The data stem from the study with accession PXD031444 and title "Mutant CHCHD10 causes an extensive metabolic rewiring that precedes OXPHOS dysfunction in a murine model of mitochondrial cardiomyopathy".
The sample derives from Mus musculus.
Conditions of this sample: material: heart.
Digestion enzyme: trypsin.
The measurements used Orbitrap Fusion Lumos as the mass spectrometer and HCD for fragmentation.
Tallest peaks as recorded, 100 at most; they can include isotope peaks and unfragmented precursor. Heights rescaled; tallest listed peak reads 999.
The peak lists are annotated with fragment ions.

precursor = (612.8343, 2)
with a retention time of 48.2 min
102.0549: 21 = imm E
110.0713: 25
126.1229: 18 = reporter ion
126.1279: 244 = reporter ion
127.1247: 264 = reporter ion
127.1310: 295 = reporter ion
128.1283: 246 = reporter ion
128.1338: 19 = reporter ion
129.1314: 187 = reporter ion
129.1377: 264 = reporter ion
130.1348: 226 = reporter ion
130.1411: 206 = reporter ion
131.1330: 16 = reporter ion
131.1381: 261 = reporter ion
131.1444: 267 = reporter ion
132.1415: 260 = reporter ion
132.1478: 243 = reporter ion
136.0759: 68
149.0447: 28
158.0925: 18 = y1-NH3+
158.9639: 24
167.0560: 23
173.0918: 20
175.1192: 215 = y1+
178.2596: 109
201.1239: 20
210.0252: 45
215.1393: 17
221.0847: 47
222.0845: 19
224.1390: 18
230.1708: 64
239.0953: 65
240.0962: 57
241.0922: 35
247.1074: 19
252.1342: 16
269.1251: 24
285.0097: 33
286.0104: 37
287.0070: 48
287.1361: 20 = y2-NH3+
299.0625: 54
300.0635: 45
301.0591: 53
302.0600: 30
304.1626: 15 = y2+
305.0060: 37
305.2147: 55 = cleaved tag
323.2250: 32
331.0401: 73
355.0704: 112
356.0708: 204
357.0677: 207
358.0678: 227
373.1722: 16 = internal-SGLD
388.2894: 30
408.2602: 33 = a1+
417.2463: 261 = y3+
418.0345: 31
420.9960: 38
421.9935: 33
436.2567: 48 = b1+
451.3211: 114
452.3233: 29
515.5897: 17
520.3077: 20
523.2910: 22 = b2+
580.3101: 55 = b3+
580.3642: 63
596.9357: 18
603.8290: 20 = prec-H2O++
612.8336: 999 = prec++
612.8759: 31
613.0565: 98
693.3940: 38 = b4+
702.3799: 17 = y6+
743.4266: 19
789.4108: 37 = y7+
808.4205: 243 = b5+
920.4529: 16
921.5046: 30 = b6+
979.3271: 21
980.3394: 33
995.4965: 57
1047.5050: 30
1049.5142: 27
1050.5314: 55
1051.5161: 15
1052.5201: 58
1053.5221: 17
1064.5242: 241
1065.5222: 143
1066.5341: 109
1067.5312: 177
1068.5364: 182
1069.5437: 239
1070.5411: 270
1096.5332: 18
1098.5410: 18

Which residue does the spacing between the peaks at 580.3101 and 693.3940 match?
The separation is 113.0839, consistent with leucine or isoleucine (L/I) at residue mass 113.0841.

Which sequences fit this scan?
[TMTpro]-MSGLDLER (prob. 99%)